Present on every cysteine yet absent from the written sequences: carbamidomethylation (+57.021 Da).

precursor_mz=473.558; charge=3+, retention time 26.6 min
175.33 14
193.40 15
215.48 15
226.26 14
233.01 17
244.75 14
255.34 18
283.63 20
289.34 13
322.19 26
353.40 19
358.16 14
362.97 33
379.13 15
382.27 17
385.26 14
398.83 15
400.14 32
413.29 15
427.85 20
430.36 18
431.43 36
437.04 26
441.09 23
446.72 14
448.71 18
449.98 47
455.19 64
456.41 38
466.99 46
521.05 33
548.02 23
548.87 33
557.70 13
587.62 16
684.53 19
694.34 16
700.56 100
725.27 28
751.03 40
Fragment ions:
322.19	y2 +M[Oxidation]R
449.98	y3 +Q
521.05	y4 +A
725.27	y6 +GF
362.97	y6++
587.62	y10++
694.34	b6
751.03	b7 +G
548.87	b10++ +FAQ
548.02	b5-H2O
Match: IMSYAQGFAQM[Oxidation]R
Reliability: confident
PTMs: oxidation on M11
Molecular formula: C61H95N17O18S2
Calculated monoisotopic mass: 1417.6482 Da
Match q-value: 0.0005
Protein: 6-phosphogluconate dehydrogenase, decarboxylating (C8U37_10721, A0A2T5ILF1)
Protein's organism: Trichococcus patagoniensis
Order not shown by the fragments: I1-M2, S3-Q6, M11-R12

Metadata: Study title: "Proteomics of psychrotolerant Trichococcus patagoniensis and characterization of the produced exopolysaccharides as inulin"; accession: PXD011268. The sample under study is from Trichococcus patagoniensis. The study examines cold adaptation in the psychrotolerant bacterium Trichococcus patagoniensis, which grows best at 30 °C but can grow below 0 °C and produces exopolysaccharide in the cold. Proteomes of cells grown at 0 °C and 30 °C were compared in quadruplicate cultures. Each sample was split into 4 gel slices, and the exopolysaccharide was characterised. The protease used was trypsin. The spectra come from LTQ Orbitrap, and fragmentation was by CID. Fragment masses are of low resolution, good to about 0.5 m/z.